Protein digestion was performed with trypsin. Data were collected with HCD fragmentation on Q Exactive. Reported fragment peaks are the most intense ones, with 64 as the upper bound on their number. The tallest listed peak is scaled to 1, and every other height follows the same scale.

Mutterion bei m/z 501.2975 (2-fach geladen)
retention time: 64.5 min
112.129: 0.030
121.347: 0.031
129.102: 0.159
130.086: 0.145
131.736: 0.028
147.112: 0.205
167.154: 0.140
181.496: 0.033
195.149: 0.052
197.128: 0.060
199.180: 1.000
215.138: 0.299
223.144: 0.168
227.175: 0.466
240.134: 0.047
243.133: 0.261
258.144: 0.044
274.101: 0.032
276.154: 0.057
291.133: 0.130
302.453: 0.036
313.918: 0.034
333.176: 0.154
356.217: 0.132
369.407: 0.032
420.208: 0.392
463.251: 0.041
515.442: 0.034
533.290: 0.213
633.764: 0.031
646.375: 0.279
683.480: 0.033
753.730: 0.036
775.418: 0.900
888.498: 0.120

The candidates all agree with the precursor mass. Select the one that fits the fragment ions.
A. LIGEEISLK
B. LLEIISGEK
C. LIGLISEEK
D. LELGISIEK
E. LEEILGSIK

The answer is LLEIISGEK, option B. Matches (b and y ions) = 4 for A, 10 for B, 5 for C, 6 for D and 3 for E.

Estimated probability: 0.99
Interpreted peaks:
mz,ion
147.112,y1
276.154,y2
333.176,y3
420.208,y4
533.290,y5
646.375,y6
775.418,y7
888.498,y8
227.175,b2
356.217,b3
129.102,y1-H2O
130.086,y1-NH3
258.144,y2-H2O
199.180,a2
215.138,int(LE-CO)
243.133,int(LE)
274.101,int(SGE)